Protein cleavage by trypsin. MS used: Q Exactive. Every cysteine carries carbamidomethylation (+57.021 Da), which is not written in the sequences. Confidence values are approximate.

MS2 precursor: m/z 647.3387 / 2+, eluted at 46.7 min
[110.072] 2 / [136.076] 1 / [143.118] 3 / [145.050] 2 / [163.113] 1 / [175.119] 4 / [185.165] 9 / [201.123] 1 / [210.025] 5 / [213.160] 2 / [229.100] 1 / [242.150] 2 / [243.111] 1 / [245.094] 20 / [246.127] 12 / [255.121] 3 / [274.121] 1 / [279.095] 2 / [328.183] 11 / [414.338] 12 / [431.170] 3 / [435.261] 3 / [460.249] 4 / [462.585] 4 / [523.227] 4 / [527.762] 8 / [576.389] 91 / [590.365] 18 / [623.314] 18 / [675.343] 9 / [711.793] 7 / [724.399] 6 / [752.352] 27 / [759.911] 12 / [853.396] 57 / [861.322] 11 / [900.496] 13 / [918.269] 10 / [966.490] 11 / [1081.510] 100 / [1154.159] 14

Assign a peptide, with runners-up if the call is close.
LVDLTEYVADR
Estimated probability: 0.99
Competing matches: n/a

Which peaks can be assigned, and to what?
y1: 175.12
y4: 460.25
y5: 623.31
y6: 752.35
y7: 853.40
y8: 966.49
y9: 1081.51
b2: 213.16
b3: 328.18
a2: 185.17
imm Y: 136.08